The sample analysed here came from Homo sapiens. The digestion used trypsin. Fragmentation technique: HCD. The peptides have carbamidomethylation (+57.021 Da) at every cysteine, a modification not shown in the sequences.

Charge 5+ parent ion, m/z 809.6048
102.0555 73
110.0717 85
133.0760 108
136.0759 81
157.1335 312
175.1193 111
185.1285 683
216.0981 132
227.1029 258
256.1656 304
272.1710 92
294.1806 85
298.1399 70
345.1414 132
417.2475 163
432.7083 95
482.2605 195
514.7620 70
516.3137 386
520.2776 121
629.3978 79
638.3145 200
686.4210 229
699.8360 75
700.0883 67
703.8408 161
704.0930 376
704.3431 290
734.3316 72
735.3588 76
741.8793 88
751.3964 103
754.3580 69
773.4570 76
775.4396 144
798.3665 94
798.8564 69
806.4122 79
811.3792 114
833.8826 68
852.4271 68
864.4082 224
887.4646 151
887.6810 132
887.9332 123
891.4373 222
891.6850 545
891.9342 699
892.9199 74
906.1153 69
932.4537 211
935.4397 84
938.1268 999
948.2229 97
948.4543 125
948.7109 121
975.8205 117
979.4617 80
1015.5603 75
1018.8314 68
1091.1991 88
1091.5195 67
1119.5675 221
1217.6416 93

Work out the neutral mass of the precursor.
4042.988 Da, which is the difference m/z − 1.00728 multiplied by 5.

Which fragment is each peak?
102.06 Imm-E, 110.07 Imm-H, 157.13 a2, 175.12 y1, 185.13 b2, 216.10 int SQ, 227.10 int PE, 256.17 b3, 294.18 int PPV, 298.14 int APE, 345.14 int SQE, 417.25 y3, 482.26 b5, 516.31 y4, 520.28 int PEPPV, 629.40 y5, 638.31 int PPVSQE, 686.42 y6, 741.88 y13^2+, 751.40 y20^3+, 773.46 y7, 775.44 b8, 852.43 y23^3+, 938.13 y25^3+, 975.82 y26^3+, 1015.56 y9, 1018.83 y27^3+, 1091.20 b30^3+, 1119.57 b11, 1217.64 y11

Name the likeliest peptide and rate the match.
ALAPEPPVSQELPCSSEGSRENLLHQAMQNSGIVLER, probability 99%

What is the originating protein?
Transcription factor E4F1 (E4F1, Q66K89), residues 348 to 384.

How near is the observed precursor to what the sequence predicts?
Taking 809.6041 as the calculated m/z, the error equals +0.9 ppm.